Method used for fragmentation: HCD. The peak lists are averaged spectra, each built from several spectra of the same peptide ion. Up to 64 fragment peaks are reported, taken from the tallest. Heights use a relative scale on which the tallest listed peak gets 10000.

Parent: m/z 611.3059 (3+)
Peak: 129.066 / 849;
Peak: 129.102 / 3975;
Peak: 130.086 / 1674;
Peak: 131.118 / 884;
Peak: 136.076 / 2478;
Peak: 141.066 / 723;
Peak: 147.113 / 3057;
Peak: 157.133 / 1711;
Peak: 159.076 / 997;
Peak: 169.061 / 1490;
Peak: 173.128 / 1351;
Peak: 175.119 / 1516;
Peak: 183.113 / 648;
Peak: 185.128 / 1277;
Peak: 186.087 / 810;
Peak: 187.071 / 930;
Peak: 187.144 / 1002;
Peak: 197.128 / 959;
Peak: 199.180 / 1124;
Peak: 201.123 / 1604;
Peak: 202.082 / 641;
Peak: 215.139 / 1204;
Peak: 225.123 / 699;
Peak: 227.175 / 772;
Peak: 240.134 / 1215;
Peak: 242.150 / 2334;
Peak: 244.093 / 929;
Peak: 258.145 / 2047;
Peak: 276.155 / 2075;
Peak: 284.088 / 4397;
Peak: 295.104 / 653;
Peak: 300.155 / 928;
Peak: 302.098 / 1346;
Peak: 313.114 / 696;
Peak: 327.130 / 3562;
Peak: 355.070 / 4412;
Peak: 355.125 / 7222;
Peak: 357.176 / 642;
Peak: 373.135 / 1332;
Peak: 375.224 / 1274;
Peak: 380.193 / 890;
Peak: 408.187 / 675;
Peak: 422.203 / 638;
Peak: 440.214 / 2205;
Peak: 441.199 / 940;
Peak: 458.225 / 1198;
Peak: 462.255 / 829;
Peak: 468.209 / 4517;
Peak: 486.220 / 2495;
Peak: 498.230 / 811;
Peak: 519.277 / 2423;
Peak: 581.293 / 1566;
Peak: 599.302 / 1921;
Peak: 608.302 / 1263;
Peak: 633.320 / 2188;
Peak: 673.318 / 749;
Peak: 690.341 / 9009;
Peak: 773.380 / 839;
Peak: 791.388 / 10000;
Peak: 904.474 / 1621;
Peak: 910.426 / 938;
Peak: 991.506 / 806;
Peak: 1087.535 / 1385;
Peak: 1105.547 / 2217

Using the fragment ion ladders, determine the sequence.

Precursor m/z = 611.3059, charge = 3+, neutral mass = 1830.896 Da.

From the C-terminus, the y series, with water plus one proton (19.018) as its origin:
y1 147.113: +128.095 = K
y2 276.155: +129.042 = E
y3 375.224: +99.069 = V
y4 462.255: +87.031 = S
y5 519.277: +57.022 = G
y6 633.320: +114.043 = N
y7 690.341: +57.021 = G
y8 791.388: +101.047 = T
y9 904.474: +113.086 = L/I
y10 991.506: +87.032 = S
y ion 1105.547: +114.041 = perhaps N, or G + G
How far from the last y ion to MH+? 726.36 = a gap that this step does not resolve

b fragments, read from the N-terminus, starting with one proton (1.007):
b ion 187.071: +186.064 = maybe W, or A + D, or E + G; order not shown
b ion 302.098: +115.027 = D
b ion 373.135: +71.037 = A
b ion 486.220: +113.085 = L/I
b ion 599.302: +113.082 = L/I

From b 599.302, y 1105.547 and the neutral mass: 128.06 = Q

From these steps alone: {186.064}DALLQ{114.041}SLTGNGSVEK. L stands for leucine or isoleucine, which have the same mass.

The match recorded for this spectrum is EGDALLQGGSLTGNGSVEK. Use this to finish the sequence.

Gap 186.064 -> EG (186.064)
Gap 114.041 -> GG (114.043)
Peptide mass: 1830.896 Da (calculated).

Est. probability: 0.99
Explained peaks:
129.102 y1-H2O
130.086 y1-NH3
147.113 y1
157.133 AL-CO internal
159.076 a2
169.061 b2-H2O
173.128 SL-CO internal
183.113 SL-H2O internal
185.128 AL internal
186.087 QG internal
187.071 b2
187.144 LT-CO internal
197.128 LT-H2O internal
199.180 LL-CO internal
201.123 SL internal
202.082 GGS internal
215.139 LT internal
227.175 LL internal
242.150 LQ internal
244.093 GDA internal
258.145 y2-H2O
276.155 y2
284.088 b3-H2O
300.155 DAL internal
302.098 b3
355.125 b4-H2O
357.176 GDAL internal
373.135 b4
375.224 y3
458.225 a5
462.255 y4
468.209 b5-H2O
486.220 b5
519.277 y5
581.293 b6-H2O
599.302 b6
608.302 y13-H2O^2
633.320 y6
673.318 y7-NH3
690.341 y7
773.380 y8-H2O
791.388 y8
904.474 y9
910.426 b10-H2O
991.506 y10
1087.535 y12-H2O
1105.547 y12